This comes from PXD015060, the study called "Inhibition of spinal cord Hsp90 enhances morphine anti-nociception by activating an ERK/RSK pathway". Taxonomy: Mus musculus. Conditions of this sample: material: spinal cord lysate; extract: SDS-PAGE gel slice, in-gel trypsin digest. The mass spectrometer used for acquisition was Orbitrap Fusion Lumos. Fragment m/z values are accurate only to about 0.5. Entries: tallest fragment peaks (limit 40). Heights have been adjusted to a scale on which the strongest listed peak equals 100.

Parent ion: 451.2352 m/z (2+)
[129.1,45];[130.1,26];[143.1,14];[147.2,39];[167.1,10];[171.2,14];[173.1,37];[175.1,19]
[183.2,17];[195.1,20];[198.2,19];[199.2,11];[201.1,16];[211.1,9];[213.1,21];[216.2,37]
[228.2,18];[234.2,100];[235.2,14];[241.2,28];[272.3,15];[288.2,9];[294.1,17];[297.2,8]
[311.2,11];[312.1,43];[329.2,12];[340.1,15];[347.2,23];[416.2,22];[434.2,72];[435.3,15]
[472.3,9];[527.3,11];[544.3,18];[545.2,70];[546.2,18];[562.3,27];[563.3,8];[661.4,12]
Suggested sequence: [Ammonia-loss]-QEVQSLSK 99%
PTMs: ammonia loss on the N-terminus
Formula: C38H64N10O15
Precursor error: +0.6 ppm
Bond coverage: 6 of 7
Source protein: Dihydropyrimidinase-related protein 3 (Dpysl3, Q62188)
Protein positions: 150-157
Species: Mus musculus
Fragment annotation: [(234.2, "y2"), (434.2, "y4"), (129.1, "y1-H2O"), (312.1, "a3"), (147.2, "y1"), (216.2, "y2-H2O"), (241.2, "b2"), (562.3, "y5"), (347.2, "y3"), (416.2, "y4-H2O"), (213.1, "a2"), (544.3, "y5-H2O"), (340.1, "b3"), (435.3, "y4 M+1"), (329.2, "y3-H2O"), (661.4, "y6"), (527.3, "a5"), (563.3, "y5 M+1")]